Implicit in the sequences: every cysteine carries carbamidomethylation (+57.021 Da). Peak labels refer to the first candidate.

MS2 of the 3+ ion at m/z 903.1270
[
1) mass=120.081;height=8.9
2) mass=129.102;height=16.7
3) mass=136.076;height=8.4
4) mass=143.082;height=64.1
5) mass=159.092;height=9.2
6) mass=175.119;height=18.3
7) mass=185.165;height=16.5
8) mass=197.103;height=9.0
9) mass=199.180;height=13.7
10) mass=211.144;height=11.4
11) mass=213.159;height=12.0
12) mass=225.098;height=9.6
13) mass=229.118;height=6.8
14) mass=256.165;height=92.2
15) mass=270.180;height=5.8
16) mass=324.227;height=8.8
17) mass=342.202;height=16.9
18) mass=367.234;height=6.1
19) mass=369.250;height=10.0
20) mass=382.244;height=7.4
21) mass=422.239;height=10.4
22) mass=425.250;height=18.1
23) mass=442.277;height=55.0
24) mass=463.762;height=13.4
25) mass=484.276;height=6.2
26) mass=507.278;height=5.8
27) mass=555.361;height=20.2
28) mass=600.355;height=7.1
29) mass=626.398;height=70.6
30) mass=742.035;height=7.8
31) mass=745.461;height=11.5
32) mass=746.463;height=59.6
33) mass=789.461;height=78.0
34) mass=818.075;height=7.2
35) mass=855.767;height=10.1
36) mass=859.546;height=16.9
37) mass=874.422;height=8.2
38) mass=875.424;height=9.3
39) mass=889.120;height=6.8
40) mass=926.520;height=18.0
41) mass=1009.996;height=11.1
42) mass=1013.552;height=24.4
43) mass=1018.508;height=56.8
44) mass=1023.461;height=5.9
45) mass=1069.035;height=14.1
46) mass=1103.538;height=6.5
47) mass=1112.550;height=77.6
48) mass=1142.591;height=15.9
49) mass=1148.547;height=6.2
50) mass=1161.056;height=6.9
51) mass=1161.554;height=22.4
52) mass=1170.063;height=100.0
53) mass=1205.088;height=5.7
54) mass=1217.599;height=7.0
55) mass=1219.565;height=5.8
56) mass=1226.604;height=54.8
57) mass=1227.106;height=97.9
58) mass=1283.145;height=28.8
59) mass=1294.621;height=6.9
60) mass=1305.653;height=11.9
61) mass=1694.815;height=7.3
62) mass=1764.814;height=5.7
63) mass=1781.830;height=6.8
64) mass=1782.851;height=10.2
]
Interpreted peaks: 175.119 is y1 +R, 442.277 is y4 +PLG, 555.361 is y5 +L, 626.398 is y6 +A, 789.461 is y7 +Y, 926.520 is y8 +H, 463.762 is y8^2+, 1013.552 is y9 +S, 507.278 is y9^2+, 1142.591 is y10 +E, 1305.653 is y11 +Y, 1018.508 is y16^2+, 1069.035 is y17^2+ +T, 1112.550 is y18^2+ +S, 1170.063 is y19^2+ +D, 1226.604 is y20^2+ +I, 818.075 is y20^3+, 1283.145 is y21^2+ +L, 855.767 is y21^3+, 143.082 is b1 +[Carbamyl]-V, 256.165 is b2 +L, 369.250 is b3 +I, 484.276 is b4 +D, 1694.815 is b13, 425.250 is y4-NH3, 1009.996 is y16-NH3^2+, 1103.538 is y18-H2O^2+, 1161.056 is y19-H2O^2+, 1161.554 is y19-NH3^2+, 1217.599 is y20-H2O^2+, 1764.814 is b14-NH3, 197.103 is int SH-CO, 211.144 is int LP, 225.098 is int SH, 229.118 is int ID, 324.227 is int LPL, 342.202 is int LID, 136.076 is imm(Y), 159.092 is imm(W), 1227.106 is y20^2+ isotope
Peptide call: [Carbamyl]-VLIDSTPYRQWYESHYALPLGR - 99%
Chemical formula: C125H183N33O35; Precursor mass error: +1.4 ppm; Share of listed intensity explained: 80%; Cleavages seen: 15 of 21; Residues the ladder does not order: P7-W11, P19-G21

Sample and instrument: The biological material was derived from Homo sapiens. Conditions of this sample: clinical group: histologically normal; time: adult; material: natural killer cells; extract: basic reversed-phase peptide fractionation; method: basic reversed-phase fractionation, LTQ Orbitrap Elite; fraction: 11. Spectra were acquired by HCD fragmentation.